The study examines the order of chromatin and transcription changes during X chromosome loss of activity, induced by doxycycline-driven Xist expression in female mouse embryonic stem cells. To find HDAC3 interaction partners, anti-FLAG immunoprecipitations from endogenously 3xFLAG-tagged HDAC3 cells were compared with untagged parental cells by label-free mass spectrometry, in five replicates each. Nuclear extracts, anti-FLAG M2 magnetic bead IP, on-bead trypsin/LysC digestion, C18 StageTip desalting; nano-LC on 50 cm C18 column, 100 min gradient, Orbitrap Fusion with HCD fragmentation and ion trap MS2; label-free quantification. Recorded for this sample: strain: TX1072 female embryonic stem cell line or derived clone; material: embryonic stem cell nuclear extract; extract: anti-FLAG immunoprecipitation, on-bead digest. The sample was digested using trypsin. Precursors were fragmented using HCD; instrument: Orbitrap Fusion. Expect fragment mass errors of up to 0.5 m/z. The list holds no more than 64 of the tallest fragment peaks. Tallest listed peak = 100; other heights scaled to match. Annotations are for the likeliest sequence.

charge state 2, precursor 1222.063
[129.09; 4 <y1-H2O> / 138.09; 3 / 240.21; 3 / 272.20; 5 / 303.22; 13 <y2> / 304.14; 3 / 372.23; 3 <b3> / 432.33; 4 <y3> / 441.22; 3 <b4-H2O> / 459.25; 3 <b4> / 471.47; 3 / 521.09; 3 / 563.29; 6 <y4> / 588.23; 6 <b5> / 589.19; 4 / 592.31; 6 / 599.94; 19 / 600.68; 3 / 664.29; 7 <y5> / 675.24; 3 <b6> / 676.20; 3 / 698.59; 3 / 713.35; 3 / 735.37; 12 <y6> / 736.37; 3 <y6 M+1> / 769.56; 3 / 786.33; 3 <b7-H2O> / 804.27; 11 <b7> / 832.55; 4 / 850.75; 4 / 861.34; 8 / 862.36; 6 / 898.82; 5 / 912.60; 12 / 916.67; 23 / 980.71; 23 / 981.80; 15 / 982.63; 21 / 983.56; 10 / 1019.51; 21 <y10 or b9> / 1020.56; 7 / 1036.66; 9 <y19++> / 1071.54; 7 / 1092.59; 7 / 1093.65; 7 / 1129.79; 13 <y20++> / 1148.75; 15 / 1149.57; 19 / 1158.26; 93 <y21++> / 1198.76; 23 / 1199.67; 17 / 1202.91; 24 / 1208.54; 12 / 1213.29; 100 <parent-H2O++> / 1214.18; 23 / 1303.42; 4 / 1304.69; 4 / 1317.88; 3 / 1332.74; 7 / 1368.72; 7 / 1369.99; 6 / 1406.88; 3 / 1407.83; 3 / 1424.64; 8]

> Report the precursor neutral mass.
2442.111 Da, i.e. (m/z − 1.00728) × 2.

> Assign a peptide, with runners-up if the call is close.
  KGWSESEQSEEFGGGIATMERK (prob. 0.99)

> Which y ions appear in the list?
y2, y3, y4, y5, y6, y19, y20 and y21.

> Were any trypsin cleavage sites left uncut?
Count: 2. Location: after K1 and R21.

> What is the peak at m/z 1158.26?
At m/z 1158.26: y21++, corresponding to the last 21 residues (GWSESEQSEEFGGGIATMERK), charge 2+.